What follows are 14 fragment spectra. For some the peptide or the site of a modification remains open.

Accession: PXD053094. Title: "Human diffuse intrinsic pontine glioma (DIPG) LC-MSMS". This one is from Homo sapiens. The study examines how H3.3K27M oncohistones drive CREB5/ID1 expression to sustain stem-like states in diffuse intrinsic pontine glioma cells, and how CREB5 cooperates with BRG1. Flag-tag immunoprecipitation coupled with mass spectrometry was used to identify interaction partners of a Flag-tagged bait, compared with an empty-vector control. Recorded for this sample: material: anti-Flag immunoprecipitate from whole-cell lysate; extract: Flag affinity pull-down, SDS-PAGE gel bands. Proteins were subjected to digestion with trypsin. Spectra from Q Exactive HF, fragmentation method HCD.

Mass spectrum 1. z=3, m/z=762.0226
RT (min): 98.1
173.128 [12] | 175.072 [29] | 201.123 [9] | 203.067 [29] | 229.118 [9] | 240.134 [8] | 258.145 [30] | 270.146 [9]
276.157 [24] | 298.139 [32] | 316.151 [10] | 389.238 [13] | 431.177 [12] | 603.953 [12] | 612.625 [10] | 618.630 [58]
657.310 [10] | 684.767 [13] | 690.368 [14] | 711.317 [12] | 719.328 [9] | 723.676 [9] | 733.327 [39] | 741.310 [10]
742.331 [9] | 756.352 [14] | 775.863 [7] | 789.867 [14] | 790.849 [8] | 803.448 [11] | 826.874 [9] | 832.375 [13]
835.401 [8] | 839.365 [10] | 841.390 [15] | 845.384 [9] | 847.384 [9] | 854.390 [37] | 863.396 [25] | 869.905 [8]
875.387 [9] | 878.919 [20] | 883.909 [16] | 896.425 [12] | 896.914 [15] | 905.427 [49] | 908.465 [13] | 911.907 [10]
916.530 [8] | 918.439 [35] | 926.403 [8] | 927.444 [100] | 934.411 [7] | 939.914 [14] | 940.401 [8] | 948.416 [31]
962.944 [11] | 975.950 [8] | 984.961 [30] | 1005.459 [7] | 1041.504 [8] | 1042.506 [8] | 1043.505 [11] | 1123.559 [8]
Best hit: unidentified
Neutral mass: 2283.046 Da

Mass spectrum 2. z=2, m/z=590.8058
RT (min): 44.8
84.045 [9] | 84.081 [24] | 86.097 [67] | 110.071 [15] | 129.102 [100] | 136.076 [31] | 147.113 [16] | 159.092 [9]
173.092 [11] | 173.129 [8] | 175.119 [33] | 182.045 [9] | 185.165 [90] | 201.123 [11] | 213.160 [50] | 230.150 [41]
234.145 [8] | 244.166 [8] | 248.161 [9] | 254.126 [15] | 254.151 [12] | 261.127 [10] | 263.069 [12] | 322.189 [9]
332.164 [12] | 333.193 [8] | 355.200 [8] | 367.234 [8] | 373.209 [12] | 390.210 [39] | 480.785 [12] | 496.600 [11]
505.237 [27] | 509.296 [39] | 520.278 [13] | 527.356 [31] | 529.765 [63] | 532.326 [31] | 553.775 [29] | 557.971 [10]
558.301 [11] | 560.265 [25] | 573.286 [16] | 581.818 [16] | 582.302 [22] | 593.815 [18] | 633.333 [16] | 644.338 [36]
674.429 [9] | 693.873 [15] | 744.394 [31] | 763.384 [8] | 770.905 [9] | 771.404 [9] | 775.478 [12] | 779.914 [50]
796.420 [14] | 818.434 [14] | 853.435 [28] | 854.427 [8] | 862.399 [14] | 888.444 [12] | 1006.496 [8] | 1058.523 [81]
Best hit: unknown
Neutral mass: 1179.597 Da

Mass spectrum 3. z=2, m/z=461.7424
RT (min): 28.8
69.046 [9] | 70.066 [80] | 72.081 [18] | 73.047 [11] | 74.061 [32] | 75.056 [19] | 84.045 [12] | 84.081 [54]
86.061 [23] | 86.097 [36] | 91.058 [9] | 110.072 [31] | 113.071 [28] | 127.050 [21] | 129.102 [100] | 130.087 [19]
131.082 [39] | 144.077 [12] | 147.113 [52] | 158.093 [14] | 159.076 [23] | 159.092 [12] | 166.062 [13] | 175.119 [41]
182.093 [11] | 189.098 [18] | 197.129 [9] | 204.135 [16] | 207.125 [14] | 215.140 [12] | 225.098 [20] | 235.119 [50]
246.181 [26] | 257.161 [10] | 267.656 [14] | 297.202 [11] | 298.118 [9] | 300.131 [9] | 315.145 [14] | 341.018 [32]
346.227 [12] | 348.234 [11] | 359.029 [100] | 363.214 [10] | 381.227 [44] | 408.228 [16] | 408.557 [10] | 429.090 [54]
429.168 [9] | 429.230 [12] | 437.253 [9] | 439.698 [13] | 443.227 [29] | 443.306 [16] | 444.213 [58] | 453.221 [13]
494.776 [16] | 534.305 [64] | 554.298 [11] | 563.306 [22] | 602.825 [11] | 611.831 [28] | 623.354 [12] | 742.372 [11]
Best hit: [Carbamidomethyl]-NQEIPHK (confidence 0.45)
Neutral mass: 921.470 Da
Fragment ions: 70.066 immonium P, 84.045 immonium E-H2O, 84.081 immonium K-NH3, 86.097 immonium L/I, 110.072 immonium H, 129.102 y1-H2O, 130.087 y1-NH3, 144.077 a1, 147.113 y1, 300.131 b2, 363.214 y3-H2O, 381.227 y3, 623.354 y5

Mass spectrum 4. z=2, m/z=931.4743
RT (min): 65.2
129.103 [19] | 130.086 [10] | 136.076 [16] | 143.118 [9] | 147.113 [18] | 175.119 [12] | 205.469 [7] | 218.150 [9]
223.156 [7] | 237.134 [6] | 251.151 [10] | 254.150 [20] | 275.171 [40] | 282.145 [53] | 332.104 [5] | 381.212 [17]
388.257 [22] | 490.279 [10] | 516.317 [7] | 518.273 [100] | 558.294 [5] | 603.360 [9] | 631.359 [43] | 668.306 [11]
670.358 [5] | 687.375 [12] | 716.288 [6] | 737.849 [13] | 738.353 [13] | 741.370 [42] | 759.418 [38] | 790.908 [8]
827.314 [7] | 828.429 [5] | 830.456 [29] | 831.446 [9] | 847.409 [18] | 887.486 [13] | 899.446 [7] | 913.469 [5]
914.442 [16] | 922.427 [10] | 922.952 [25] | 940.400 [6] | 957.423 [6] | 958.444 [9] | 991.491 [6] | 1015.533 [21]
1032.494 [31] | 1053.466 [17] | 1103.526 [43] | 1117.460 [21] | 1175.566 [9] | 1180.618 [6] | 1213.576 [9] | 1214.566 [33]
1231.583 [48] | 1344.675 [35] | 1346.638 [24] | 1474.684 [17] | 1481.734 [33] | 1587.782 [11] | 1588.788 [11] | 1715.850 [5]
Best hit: no peptide assigned
Neutral mass: 1860.934 Da

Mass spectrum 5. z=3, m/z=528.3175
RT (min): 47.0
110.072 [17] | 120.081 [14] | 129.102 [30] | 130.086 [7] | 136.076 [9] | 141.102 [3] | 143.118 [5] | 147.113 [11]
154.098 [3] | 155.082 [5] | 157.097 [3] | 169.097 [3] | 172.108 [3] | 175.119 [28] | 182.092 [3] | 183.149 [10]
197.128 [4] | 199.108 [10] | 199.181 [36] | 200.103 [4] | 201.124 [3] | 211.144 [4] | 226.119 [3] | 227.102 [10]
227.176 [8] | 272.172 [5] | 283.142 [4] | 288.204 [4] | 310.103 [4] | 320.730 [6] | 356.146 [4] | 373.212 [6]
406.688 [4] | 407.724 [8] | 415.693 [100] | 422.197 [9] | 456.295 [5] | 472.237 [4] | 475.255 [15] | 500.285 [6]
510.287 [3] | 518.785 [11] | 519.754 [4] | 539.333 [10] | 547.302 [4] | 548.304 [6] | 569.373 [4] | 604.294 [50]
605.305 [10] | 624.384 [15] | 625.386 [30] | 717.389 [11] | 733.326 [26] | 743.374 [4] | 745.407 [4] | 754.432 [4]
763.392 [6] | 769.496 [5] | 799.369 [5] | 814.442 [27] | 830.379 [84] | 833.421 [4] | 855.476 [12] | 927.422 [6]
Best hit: KK[Methyl]QGIVTPIEAQTR (confidence 0.65); alternatively K[Methyl]KQGIVTPIEAQTR (confidence 0.20)
Protein match: RNA-binding protein 10 (RBM10, P98175)
Neutral mass: 1581.931 Da
Fragment ions (top candidate): 175.119 y1, 407.724 y7 2+, 456.295 b4, 475.255 y4, 569.373 b5, 604.294 y5, 717.389 y6, 769.496 b7, 814.442 y7

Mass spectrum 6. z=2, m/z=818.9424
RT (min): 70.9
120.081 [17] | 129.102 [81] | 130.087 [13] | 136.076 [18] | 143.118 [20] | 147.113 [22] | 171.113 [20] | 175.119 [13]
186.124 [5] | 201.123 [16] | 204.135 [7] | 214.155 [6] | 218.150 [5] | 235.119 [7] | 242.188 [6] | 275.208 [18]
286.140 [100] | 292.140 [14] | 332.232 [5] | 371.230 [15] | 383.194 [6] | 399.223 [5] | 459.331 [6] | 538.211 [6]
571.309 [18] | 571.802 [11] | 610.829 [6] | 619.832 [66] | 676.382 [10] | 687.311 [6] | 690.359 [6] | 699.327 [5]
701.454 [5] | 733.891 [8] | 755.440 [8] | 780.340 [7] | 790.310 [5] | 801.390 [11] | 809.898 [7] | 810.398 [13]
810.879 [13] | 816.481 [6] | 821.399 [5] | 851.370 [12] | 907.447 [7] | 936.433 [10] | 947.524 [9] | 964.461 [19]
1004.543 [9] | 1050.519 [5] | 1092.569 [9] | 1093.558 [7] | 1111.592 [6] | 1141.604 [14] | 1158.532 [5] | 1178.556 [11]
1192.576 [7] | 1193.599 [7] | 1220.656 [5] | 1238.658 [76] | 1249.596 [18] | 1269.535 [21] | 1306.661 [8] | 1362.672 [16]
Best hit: unidentified
Neutral mass: 1635.870 Da

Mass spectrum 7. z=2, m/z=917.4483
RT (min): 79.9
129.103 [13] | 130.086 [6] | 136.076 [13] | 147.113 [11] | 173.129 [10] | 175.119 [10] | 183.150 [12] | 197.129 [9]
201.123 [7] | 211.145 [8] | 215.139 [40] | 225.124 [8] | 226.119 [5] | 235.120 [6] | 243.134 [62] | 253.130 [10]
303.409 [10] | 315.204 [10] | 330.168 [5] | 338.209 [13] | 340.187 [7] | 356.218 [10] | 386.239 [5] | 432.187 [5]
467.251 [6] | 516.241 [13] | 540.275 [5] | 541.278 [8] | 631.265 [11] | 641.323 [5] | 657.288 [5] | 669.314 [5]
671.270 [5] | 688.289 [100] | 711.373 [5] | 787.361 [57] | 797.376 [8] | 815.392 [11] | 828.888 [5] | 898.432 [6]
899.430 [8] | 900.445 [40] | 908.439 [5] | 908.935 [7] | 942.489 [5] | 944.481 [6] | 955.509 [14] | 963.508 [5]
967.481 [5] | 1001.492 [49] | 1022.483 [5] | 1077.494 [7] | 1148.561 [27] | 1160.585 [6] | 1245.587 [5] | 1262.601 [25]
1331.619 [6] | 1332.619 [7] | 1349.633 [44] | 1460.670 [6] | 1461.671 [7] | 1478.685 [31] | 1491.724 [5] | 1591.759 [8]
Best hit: ELLESNFTLVGDD[Dehydrated]GTNK (confidence 0.50); alternatively ELLESNFTLVGDDGT[Dehydrated]NK (confidence 0.30)
Neutral mass: 1832.882 Da
Fragment ions (top candidate): 129.103 y1-H2O, 130.086 y1-NH3, 147.113 y1, 215.139 a2, 225.124 b2-H2O, 243.134 b2, 330.168 internal-LES, 338.209 b3-H2O, 356.218 b3, 467.251 b4-H2O, 516.241 y5, 631.265 y6, 669.314 b6-NH3, 671.270 y7-NH3, 688.289 y7, 787.361 y8, 815.392 b7-H2O, 900.445 y9, 908.439 prec-H2O 2+, 908.935 prec-NH3 2+, 1001.492 y10, 1148.561 y11, 1245.587 y12-NH3, 1262.601 y12, 1331.619 y13-H2O, 1332.619 y13-NH3, 1349.633 y13, 1460.670 y14-H2O, 1461.671 y14-H2O M+1, 1478.685 y14, 1591.759 y15

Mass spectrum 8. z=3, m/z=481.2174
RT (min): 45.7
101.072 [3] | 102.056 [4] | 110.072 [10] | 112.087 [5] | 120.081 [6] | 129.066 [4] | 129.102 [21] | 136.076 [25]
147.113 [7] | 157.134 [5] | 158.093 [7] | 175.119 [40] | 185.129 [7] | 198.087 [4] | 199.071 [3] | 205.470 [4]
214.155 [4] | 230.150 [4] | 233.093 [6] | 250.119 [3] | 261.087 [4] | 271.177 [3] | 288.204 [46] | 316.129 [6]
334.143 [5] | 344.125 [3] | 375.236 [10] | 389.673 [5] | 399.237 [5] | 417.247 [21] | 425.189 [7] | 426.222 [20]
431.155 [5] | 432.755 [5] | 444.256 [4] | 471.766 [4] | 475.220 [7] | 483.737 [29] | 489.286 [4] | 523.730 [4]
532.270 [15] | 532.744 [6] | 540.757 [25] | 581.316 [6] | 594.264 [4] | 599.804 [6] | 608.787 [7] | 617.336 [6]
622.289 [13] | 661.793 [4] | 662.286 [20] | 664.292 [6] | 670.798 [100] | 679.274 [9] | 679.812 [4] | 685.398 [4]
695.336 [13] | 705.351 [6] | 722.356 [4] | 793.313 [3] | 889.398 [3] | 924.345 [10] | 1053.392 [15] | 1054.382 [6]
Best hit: TN[Ammonia-loss]YNDRYDEIR (confidence 0.75)
Neutral mass: 1440.630 Da
Fragment ions: 102.056 immonium E, 112.087 immonium R-NH3, 136.076 immonium Y, 158.093 y1-NH3, 175.119 y1, 199.071 b2, 233.093 internal-N[Ammonia-loss]Y-CO, 261.087 internal-N[Ammonia-loss]Y, 271.177 y2-NH3, 288.204 y2, 334.143 a3, 344.125 b3-H2O, 399.237 y3-H2O, 417.247 y3, 426.222 y6 2+, 483.737 y7 2+, 532.270 y4, 540.757 y8 2+, 622.289 y9 2+, 661.793 y10-H2O 2+, 662.286 y10-NH3 2+, 670.798 y10 2+, 695.336 y5

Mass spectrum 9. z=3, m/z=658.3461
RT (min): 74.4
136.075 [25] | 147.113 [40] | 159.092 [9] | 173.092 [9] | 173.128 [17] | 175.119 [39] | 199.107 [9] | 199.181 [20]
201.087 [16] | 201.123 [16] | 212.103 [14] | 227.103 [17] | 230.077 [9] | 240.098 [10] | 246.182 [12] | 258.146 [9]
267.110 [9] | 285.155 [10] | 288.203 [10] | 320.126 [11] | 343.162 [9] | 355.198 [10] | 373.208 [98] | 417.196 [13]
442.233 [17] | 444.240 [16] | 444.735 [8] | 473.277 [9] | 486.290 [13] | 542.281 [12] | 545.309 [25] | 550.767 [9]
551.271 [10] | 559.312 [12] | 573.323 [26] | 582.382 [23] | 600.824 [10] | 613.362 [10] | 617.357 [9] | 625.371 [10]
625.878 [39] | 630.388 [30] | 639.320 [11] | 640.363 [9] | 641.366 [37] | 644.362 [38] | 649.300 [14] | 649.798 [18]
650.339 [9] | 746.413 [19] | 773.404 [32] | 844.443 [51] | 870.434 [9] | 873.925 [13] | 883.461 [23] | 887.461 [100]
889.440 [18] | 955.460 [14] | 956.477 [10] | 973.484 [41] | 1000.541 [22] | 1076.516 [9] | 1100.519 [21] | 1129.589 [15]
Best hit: [Carbamidomethyl]-KPYVLNDLEAEASLPEK (confidence 0.60)
Neutral mass: 1972.016 Da
Fragment ions: 136.075 immonium Y, 147.113 y1, 173.092 internal-EA-CO, 173.128 internal-SL-CO, 199.107 internal-PE-CO, 201.087 internal-EA, 201.123 internal-SL, 227.103 internal-PE, 230.077 internal-ND, 258.146 y2-H2O, 343.162 internal-LND, 355.198 y3-H2O, 373.208 y3, 442.233 internal-VLND, 444.240 b7 2+, 473.277 internal-PYVL, 486.290 y4, 545.309 b4, 573.323 y5, 641.366 b5-NH3, 644.362 y6, 773.404 y7, 844.443 y8, 870.434 b7-NH3, 887.461 b7, 973.484 y9, 1000.541 b8, 1129.589 b9

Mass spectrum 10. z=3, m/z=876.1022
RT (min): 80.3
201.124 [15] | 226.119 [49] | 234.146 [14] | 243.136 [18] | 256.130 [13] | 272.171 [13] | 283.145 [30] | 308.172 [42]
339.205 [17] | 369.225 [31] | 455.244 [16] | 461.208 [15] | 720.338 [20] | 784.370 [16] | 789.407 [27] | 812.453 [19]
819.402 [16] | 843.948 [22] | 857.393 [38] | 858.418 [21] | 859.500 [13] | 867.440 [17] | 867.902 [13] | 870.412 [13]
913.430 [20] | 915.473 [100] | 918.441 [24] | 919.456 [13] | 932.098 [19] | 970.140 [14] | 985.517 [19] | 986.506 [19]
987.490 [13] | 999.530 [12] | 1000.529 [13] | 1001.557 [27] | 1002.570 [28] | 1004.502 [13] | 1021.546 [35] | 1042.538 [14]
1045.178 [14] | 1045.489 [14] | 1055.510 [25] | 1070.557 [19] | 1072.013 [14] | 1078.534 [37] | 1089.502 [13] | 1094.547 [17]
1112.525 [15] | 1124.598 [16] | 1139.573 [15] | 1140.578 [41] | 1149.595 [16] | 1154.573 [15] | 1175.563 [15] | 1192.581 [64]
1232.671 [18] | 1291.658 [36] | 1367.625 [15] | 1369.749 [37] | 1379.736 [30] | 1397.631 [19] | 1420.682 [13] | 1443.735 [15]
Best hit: FYQNNKDFIDSLGLLHEQNMAK via the M+1 peak (confidence 0.50); alternatively FYQN[Deamidated]NKDFIDSLGLLHEQNMAK (confidence 0.05)
Neutral mass: 2625.285 Da (M+1 peak)
Fragment ions (top candidate): 201.124 y2-NH3, 283.145 a2, 720.338 y6, 819.402 b14-H2O 2+, 857.393 y7, 1140.578 y10

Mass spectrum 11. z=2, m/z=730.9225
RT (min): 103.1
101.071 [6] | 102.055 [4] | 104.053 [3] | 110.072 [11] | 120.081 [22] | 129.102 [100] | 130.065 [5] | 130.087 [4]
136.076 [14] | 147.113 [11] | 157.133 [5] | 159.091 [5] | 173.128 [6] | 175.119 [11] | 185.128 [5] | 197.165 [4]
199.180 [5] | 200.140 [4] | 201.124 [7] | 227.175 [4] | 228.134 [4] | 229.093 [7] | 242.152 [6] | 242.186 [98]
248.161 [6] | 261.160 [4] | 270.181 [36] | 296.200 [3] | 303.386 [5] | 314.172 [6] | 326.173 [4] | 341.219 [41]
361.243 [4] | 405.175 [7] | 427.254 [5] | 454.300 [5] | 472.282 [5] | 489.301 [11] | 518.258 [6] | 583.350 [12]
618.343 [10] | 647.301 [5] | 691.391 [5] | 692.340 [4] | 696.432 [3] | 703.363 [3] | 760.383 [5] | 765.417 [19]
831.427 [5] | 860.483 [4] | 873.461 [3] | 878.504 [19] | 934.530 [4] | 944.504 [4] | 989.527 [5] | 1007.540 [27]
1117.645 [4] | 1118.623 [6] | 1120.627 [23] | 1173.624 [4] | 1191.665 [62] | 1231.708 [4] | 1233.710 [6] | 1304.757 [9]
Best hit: [Carbamidomethyl]-VLALELFEQITK (confidence 0.85)
Calculated mass: 1459.8286 Da
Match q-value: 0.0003
Protein match: Interferon-induced, double-stranded RNA-activated protein kinase (EIF2AK2, P19525)
Neutral mass: 1459.830 Da
Fragment ions: 101.071 immonium Q, 102.055 immonium E, 120.081 immonium F, 129.102 a1, 130.087 y1-NH3, 147.113 y1, 157.133 internal-LA-CO, 185.128 internal-LA, 242.152 internal-QI, 242.186 a2, 248.161 y2, 261.160 internal-LF, 270.181 b2, 314.172 internal-ALE, 341.219 b3, 361.243 y3, 405.175 internal-FEQ, 427.254 internal-LALE, 454.300 b4, 472.282 y4-NH3, 489.301 y4, 518.258 internal-LFEQ, 583.350 b5, 618.343 y5, 696.432 b6, 765.417 y6, 860.483 y7-H2O, 878.504 y7, 989.527 y8-H2O, 1007.540 y8, 1120.627 y9, 1191.665 y10, 1304.757 y11

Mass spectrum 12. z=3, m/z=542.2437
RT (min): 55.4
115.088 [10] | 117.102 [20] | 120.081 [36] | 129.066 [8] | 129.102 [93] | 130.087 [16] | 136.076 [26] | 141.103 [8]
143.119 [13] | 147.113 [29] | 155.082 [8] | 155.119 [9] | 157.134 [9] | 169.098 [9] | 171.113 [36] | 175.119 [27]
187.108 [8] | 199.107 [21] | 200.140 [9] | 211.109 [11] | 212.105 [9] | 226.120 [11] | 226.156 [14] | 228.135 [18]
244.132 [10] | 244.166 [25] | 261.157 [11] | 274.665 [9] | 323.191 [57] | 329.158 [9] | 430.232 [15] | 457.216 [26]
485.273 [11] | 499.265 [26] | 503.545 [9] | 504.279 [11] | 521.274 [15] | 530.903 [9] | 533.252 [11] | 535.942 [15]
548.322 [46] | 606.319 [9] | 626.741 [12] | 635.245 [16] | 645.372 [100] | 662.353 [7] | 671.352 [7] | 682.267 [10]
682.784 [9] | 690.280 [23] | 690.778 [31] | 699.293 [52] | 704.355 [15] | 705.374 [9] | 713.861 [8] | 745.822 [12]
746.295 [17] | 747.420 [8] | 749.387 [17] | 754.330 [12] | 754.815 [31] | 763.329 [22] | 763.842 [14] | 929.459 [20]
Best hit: VQALEEANNDLENK plus a calcium ion in place of two protons (+37.947 Da), site not determined (confidence 0.40)
Neutral mass: 1623.709 Da
Fragment ions: 129.102 y1-H2O, 130.087 y1-NH3, 147.113 y1, 200.140 a2, 211.109 b2-NH3, 228.135 b2, 244.132 y2-NH3, 261.157 y2, 485.273 y4-H2O, 690.280 b6-H2O, 690.778 y12-NH3 2+, 699.293 y12 2+, 754.330 y13-H2O 2+, 754.815 y13-NH3 2+, 763.329 y13 2+

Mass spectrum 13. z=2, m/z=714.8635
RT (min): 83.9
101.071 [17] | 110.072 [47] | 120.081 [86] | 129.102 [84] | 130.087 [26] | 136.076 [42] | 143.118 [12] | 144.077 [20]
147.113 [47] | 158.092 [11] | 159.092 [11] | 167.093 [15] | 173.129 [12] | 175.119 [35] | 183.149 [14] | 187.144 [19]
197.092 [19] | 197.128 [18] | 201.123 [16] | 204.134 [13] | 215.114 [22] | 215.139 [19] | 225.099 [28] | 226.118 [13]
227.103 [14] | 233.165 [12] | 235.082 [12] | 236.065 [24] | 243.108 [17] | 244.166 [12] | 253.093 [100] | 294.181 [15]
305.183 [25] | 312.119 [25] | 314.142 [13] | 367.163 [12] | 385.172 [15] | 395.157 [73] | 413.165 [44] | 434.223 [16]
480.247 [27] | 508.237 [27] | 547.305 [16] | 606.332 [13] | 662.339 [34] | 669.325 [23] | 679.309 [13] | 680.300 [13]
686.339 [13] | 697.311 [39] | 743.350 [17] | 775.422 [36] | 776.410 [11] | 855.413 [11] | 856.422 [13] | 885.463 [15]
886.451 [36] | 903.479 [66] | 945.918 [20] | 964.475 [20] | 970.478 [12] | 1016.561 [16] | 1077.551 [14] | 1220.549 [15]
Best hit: VN[Ammonia-loss]DTIQIDLETGK (confidence 0.75)
Neutral mass: 1427.712 Da
Fragment ions: 101.071 immonium Q, 129.102 y1-H2O, 130.087 y1-NH3, 147.113 y1, 197.092 b2, 204.134 y2, 305.183 y3, 312.119 b3, 385.172 a4, 395.157 b4-H2O, 413.165 b4, 434.223 y4, 508.237 b5-H2O, 547.305 y5, 662.339 y6, 775.422 y7, 885.463 y8-H2O, 886.451 y8-NH3, 903.479 y8, 1016.561 y9

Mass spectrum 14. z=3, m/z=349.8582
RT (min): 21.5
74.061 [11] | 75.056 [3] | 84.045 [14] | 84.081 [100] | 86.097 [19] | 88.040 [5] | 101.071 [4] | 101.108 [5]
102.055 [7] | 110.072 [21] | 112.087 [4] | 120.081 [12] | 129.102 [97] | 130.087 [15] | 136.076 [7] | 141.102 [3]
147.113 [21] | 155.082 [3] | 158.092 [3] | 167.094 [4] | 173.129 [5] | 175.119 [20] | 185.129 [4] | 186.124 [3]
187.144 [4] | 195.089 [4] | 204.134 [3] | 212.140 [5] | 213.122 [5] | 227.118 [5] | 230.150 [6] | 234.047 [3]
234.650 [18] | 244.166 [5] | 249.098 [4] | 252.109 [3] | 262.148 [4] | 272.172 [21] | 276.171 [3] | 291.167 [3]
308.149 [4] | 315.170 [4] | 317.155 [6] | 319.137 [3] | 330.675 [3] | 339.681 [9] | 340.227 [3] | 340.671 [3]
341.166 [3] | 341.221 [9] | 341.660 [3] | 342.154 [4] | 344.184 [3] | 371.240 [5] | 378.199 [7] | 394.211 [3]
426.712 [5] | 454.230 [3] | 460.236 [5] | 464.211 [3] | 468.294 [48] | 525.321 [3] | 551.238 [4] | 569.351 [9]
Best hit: no confident match
Neutral mass: 1046.553 Da